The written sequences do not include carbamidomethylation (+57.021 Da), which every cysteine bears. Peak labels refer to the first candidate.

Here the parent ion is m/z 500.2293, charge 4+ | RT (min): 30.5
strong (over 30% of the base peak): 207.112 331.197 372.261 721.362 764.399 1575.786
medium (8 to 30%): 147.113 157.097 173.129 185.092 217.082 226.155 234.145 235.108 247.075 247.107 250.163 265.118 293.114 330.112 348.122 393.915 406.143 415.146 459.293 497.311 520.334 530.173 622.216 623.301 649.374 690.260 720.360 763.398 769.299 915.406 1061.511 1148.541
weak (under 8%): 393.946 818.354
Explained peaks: 147.113: y1 +K, 234.145: y2 +S, 331.197: y3 +P, 459.293: y4 +K, 1061.511: y9, 1148.541: y10 +S, 623.301: y11++ +P, 293.114: b2 +EY, 157.097: y3-H2O++, 721.362: y13-H2O++, 406.143: b3-H2O, 622.216: b5-H2O, 265.118: a2, 330.112: MDT-H2O internal, 348.122: MDT internal, 415.146: PSDD internal, 530.173: PSDDD internal
Best hit: EYMDTIPSDDDKEKPSK (near certain)
Modified residues: none
Molecular formula: C84H132N20O34S
Calculated mass: 1996.8936 Da
Precursor mass error: -2.7 ppm
Backbone bonds with an ion: 8 of 16
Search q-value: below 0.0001
Measured neutral mass: 1996.888 Da
Order not fixed by the main ion series: E1-Y2, M3-I6, D9-E13

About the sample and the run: Sample species: Schistosoma mansoni. Recorded for this sample: material: esophageal fragment of adult worm; time: adult, 45 days after mouse infection. Enzyme used for proteolysis: trypsin. For these measurements the instrument was Q Exactive HF.